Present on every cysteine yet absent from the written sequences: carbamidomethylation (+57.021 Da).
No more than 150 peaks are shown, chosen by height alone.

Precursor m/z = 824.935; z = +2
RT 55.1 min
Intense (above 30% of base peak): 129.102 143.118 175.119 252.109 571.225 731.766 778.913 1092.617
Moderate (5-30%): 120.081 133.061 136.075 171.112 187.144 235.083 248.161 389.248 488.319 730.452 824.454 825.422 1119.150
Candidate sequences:
1. AVDDGVNTFK[GG]VLTR (90%)
Mods: a diglycine remnant of ubiquitin on K10; Monoisotopic mass: 1647.8580 Da; Precursor neutral mass: 1647.855 Da
Fragment ions: 175.119 [y1], 389.248 [y3], 488.319 [y4], 730.452 [y5], 1092.617 [y8], 171.112 [b2], 143.118 [a2], 120.081 [F immonium]

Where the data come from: Taxon: Mus musculus. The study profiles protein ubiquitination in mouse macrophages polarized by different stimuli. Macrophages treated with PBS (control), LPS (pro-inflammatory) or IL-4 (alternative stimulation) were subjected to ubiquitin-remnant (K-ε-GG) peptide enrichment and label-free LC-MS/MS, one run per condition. Experimental condition: material: macrophages; treatment: vehicle (PBS); extract: K-ε-GG ubiquitin remnant peptide enrichment. For digestion, trypsin was used. These are HCD spectra acquired on Q Exactive.